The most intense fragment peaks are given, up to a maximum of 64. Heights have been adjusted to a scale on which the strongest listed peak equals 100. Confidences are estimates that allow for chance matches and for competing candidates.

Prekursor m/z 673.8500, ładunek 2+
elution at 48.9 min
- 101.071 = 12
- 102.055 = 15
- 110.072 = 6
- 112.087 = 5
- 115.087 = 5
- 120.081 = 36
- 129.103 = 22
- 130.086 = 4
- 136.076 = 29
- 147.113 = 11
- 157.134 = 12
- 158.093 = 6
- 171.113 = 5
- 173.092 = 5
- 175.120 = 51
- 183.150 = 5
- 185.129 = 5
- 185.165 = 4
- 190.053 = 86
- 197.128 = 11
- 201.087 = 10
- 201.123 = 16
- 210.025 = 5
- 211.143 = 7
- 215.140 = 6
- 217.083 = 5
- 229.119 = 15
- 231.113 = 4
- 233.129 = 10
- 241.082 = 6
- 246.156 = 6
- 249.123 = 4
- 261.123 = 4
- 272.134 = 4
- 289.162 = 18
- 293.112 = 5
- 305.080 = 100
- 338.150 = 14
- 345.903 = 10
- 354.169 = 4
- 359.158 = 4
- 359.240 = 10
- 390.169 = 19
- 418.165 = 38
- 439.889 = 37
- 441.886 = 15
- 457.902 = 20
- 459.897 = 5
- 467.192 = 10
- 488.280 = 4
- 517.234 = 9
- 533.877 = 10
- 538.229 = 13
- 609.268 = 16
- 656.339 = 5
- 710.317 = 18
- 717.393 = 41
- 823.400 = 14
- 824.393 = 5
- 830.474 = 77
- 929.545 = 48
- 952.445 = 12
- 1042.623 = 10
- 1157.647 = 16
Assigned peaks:
| m/z | ion |
|---|---|
| 175.120 | y1 +R |
| 246.156 | y2 +A |
| 359.240 | y3 +L |
| 488.280 | y4 +E |
| 717.393 | y6 +TQ |
| 830.474 | y7 +I |
| 929.545 | y8 +V |
| 1042.623 | y9 +L |
| 1157.647 | y10 +D |
| 190.053 | b1 +(ac)-M(ox) |
| 305.080 | b2 +D |
| 418.165 | b3 +L |
| 517.234 | b4 +V |
| 158.093 | y1-NH3 |
| 241.082 | b2-CH4SO |
| 390.169 | a3 |
| 157.134 | int LA-CO |
| 185.129 | int LA |
| 197.128 | int IT-H2O |
| 201.123 | int DL-CO |
| 215.140 | int IT |
| 229.119 | int DL |
| 359.158 | int TQE |
| 101.071 | Imm-Q |
| 102.055 | Imm-E |
| 112.087 | Imm-R-NH3 |
Peptide: (ac)-M(ox)DLVITQELAR (0.99)
Mods: acetylation on the N-terminus and oxidation on M1
Elemental formula: C57H99N15O20S
Error: -4.2 ppm
Backbone bonds with an ion: 9 of 10
From protein: Cilia- and flagella-associated protein 46 (CFAP46, Q8IYW2)
Protein positions: 1-11
Protein's organism: Homo sapiens
Neutral mass: 1345.685 Da
Residues the ladder does not order: T6-Q7

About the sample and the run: The specimen is from Homo sapiens. Sample conditions: material: ejaculated spermatozoa. Proteins were proteolysed with trypsin. The method of fragmentation was HCD.